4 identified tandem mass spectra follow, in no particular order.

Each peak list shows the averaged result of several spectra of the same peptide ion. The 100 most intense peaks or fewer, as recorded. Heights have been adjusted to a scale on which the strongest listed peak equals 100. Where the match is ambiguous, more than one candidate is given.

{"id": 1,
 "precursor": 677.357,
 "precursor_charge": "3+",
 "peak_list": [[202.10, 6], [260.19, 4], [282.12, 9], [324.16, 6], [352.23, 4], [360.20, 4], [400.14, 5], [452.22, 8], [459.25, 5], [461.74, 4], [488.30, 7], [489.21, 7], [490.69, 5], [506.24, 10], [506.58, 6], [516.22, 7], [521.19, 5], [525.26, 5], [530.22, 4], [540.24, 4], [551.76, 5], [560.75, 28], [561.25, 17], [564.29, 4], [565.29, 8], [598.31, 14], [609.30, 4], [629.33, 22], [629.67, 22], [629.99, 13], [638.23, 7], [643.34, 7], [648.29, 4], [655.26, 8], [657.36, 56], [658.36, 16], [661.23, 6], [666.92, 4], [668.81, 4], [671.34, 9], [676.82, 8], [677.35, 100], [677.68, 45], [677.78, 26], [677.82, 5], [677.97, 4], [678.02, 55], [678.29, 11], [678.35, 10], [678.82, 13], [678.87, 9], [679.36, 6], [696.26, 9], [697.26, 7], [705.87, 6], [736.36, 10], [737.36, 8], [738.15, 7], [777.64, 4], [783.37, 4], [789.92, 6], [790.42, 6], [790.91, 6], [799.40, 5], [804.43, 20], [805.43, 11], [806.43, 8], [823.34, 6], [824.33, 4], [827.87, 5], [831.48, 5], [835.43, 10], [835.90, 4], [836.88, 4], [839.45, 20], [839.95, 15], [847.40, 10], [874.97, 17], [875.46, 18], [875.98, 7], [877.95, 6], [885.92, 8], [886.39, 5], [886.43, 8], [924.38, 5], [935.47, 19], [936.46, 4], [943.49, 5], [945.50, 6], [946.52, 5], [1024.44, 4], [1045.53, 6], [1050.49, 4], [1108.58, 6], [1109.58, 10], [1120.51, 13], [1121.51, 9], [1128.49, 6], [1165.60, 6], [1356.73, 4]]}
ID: SGHAVLGNVSYDKDVVEIK [very strong, 99%]
Fragment ions: 260.19: y2, 488.30: y4, 945.50: y8, 1108.58: y9, 598.31: y10^2, 789.92: y14^2, 839.45: y15^2, 874.97: y16^2, 943.49: y17^2, 629.33: y17^3, 282.12: b3, 452.22: b5, 565.29: b6, 736.36: b8, 835.43: b9, 461.74: b10^2, 885.92: b17^2, 671.34: prec-H2O^3, 677.35: prec^3, 629.67: y17^3+i, 629.99: y17^3+2i, 677.68: prec^3+i, 737.36: b8+i, 790.42: y14^2+i, 790.91: y14^2+2i, 839.95: y15^2+i, 875.46: y16^2+i, 875.98: y16^2+2i, 886.43: b17^2+i, 946.52: y8+i

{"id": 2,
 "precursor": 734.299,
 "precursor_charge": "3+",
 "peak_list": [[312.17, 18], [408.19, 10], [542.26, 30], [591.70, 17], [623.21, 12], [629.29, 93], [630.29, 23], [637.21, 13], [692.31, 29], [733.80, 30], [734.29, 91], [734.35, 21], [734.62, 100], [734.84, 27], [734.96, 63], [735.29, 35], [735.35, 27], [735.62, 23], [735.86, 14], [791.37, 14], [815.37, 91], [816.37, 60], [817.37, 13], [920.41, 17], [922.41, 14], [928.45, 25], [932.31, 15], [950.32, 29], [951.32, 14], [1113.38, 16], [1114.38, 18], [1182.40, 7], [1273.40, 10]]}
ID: SC(cam)EHEYGSYC(cam)LWSTEHR [strong, 90%]
Fragment ions: 312.17: y2, 542.26: y4, 629.29: y5, 815.37: y6, 408.19: y6^2, 928.45: y7, 950.32: b8, 1113.38: b9, 1273.40: b10, 637.21: b10^2, 932.31: b8-H2O, 734.29: prec^3, 630.29: y5+i, 734.62: prec^3+i, 734.96: prec^3+2i, 735.29: prec^3+3i, 816.37: y6+i, 817.37: y6+2i, 951.32: b8+i, 1114.38: b9+i

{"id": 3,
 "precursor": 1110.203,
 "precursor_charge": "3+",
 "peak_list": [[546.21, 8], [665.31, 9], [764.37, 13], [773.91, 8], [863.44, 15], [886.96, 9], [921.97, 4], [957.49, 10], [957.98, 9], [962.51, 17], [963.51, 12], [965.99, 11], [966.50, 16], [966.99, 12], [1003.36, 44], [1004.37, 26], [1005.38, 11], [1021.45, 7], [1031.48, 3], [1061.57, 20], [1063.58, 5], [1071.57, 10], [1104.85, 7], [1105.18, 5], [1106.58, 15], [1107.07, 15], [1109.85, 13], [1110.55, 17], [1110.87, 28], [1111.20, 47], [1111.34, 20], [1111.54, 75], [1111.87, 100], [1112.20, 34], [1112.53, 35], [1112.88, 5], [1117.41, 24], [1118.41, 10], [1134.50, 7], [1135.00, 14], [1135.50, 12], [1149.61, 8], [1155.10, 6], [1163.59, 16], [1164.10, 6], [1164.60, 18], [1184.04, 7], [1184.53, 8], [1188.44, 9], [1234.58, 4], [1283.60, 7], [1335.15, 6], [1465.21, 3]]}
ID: TFLTSDVVVVDIKEPESAPLANPMDNSGYGY [strong, 90%]
Fragment ions: 546.21: y5, 1003.36: y9, 1117.41: y10, 1188.44: y11, 1134.50: y21^2, 1184.04: y22^2, 665.31: b6, 764.37: b7, 863.44: b8, 962.51: b9, 1061.57: b10, 773.91: b14^2, 886.96: b16^2, 965.99: b18^2, 1106.58: b21^2, 1163.59: b22^2, 1335.15: b25^2, 921.97: b17-NH3^2, 957.49: b18-NH3^2, 1155.10: b22-NH3^2, 957.98: b18-NH3^2+i, 963.51: b9+i, 966.50: b18^2+i, 966.99: b18^2+2i, 1004.37: y9+i, 1005.38: y9+2i, 1107.07: b21^2+i, 1118.41: y10+i, 1135.00: y21^2+i, 1135.50: y21^2+2i, 1164.10: b22^2+i, 1184.53: y22^2+i

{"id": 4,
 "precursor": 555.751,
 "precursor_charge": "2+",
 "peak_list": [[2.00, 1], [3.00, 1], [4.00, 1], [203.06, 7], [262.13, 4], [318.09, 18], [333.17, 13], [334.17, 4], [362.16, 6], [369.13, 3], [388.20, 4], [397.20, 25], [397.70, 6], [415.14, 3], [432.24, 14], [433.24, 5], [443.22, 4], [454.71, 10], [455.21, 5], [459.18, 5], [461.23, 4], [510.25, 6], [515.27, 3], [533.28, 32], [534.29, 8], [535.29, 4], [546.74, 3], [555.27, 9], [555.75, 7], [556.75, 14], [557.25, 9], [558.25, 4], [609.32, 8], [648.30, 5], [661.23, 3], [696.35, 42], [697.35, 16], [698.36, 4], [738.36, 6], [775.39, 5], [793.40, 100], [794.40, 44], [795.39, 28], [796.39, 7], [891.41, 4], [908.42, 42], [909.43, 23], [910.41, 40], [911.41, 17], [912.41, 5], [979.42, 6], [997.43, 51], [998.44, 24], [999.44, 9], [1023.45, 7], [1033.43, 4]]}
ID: SDDPYTVADK [very strong, 99%]
Fragment ions: 262.13: y2, 333.17: y3, 432.24: y4, 533.28: y5, 696.35: y6, 793.40: y7, 397.20: y7^2, 908.42: y8, 454.71: y8^2, 1023.45: y9, 203.06: b2, 318.09: b3, 415.14: b4, 515.27: y5-H2O, 775.39: y7-H2O, 388.20: y7-H2O^2, 661.23: b6-H2O, 546.74: prec-H2O^2, 555.75: prec^2, 362.16: internal PYT, 461.23: internal PYTV, 334.17: y3+i, 397.70: y7^2+i, 433.24: y4+i, 455.21: y8^2+i, 534.29: y5+i, 535.29: y5+2i, 697.35: y6+i, 698.36: y6+2i, 794.40: y7+i, 795.39: y7+2i, 796.39: y7+3i, 909.43: y8+i

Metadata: Organism(s): Zea mays. The data were collected using CID fragmentation.